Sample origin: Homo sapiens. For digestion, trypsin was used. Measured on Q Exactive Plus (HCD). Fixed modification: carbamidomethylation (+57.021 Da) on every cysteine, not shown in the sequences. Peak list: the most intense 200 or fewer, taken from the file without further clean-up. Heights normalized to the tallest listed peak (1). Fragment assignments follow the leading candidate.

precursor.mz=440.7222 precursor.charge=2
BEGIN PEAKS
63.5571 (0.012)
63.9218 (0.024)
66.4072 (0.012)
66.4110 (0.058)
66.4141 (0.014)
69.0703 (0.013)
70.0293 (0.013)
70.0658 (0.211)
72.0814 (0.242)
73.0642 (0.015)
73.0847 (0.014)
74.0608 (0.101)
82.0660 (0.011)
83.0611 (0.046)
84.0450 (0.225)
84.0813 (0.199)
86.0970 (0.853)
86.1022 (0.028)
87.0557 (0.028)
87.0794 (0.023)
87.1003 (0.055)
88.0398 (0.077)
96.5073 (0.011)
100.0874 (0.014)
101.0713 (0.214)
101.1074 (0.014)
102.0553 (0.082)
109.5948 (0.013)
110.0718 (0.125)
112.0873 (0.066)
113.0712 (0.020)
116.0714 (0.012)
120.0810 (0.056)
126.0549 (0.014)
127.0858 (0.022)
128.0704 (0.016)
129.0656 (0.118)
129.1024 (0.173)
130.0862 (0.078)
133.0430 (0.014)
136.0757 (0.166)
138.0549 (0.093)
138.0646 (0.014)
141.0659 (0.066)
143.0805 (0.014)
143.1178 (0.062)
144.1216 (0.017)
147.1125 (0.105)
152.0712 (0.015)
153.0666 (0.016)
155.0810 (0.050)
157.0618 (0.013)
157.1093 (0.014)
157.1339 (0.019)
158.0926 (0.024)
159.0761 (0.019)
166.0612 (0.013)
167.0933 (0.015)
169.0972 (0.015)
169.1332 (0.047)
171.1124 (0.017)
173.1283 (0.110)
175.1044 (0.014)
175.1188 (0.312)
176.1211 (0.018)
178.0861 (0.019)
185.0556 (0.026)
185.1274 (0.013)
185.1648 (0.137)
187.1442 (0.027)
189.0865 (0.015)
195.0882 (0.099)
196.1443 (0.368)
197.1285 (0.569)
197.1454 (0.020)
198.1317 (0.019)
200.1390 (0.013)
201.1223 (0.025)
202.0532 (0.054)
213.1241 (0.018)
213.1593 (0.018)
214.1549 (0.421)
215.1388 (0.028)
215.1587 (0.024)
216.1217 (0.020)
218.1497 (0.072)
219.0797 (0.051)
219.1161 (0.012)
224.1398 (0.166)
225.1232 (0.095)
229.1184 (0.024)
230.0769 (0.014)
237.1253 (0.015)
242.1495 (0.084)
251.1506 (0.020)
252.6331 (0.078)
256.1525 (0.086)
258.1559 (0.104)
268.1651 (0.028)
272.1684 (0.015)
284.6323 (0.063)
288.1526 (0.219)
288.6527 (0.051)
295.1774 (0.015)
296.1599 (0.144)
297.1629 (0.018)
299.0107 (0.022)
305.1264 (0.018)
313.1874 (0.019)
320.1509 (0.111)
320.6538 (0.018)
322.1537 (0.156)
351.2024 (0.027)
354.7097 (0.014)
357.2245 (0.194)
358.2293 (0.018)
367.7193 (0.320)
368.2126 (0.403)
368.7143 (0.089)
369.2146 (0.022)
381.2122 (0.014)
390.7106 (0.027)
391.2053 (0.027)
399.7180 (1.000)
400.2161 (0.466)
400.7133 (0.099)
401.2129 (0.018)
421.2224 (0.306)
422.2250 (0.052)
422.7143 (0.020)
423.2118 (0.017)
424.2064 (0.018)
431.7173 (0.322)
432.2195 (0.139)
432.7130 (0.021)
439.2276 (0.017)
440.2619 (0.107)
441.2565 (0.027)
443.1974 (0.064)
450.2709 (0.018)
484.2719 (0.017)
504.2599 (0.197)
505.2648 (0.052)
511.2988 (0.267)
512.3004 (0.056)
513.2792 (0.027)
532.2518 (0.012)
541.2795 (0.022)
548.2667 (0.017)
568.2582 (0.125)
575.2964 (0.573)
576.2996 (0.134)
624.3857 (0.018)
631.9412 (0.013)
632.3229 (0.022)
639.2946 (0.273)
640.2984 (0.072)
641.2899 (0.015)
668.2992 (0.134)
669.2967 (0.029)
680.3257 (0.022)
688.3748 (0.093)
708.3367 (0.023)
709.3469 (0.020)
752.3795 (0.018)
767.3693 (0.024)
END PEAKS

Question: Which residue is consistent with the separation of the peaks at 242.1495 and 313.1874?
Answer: Gap 71.0379: alanine (A), residue mass 71.0371.

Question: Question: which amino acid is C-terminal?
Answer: Arginine (R)

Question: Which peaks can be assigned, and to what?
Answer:
y1 +R: 175.12
y2 +M[+15.9949]: 322.15
y3 +V: 421.22
y4 +M[+15.9949]: 568.26
y4 2+: 284.63
y5 +A: 639.29
y5 2+: 320.15
y6 +L: 752.38
b2 +QL: 242.15
b3 +A: 313.19
y1-H2O: 157.11
y1-NH3: 158.09
y2-CH4SO: 258.16
y2-NH3: 305.13
y3-CH4SO: 357.22
y4-CH4SO: 504.26
y4-CH4SO 2+: 252.63
y5-CH4SO: 575.30
y5-CH4SO 2+: 288.15
b2-H2O: 224.14
b2-NH3: 225.12
b3-H2O: 295.18
b3-NH3: 296.16
b4-NH3: 443.20
b5-H2O: 541.28
a1: 101.07
a2: 214.15
parent-H2O 2+: 431.72
immonium V: 72.08
immonium Q-NH3: 84.05
immonium L/I: 86.10
immonium R-NH3: 112.09
immonium V 13C: 73.08
y1 13C: 176.12
a2 13C: 215.16
y5-CH4SO 2+ 13C: 288.65
b3-NH3 13C: 297.16
y5 2+ 13C: 320.65
y3-CH4SO 13C: 358.23
y3 13C: 422.23
parent-H2O 2+ 13C: 432.22
y4-CH4SO 13C: 505.26
y5-CH4SO 13C: 576.30
y5 13C: 640.30

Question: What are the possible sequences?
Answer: QLAM[+15.9949]VM[+15.9949]R - 99%

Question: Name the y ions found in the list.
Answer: y1, y2, y3, y4, y5 and y6.